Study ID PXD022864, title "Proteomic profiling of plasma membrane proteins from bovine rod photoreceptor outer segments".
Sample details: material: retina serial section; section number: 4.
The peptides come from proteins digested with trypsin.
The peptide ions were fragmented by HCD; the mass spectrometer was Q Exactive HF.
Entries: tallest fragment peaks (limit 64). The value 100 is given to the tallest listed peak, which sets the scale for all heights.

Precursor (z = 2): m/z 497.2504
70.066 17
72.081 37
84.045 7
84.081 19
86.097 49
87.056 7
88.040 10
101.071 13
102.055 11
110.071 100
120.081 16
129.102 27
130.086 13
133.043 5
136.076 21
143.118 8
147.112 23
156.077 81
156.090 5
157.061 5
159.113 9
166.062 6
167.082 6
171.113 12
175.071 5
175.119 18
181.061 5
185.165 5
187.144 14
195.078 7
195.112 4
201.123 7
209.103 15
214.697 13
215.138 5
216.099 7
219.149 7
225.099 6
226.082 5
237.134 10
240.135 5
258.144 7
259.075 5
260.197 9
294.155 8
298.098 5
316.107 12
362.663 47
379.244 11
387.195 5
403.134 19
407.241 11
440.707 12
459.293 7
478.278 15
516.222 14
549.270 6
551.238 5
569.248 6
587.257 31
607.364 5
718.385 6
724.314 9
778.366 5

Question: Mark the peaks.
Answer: 156.077: y1 +H, 316.107: y2 +C(+57.02), 403.134: y3 +S, 516.222: y4 +L, 587.257: y5 +A, 724.314: y6 +H, 362.663: y6++, 440.707: y8++ +GV, 171.113: b2 +LG, 407.241: b4 +VH, 478.278: b5 +A, 298.098: y2-H2O, 569.248: y5-H2O, 143.118: a2, 379.244: a4, 201.123: int(LS), 209.103: int(HA), 237.134: int(VH), 294.155: int(GVH), 72.081: imm V, 86.097: imm L/I, 110.071: imm H, 133.043: imm C(cam)

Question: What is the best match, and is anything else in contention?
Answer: LGVHALSC(+57.02)H
Match probability: 0.99
Could also be: n/a

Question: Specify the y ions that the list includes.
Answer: y1, y2, y3, y4, y5, y6 and y8.

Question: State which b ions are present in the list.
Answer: b2, b4 and b5.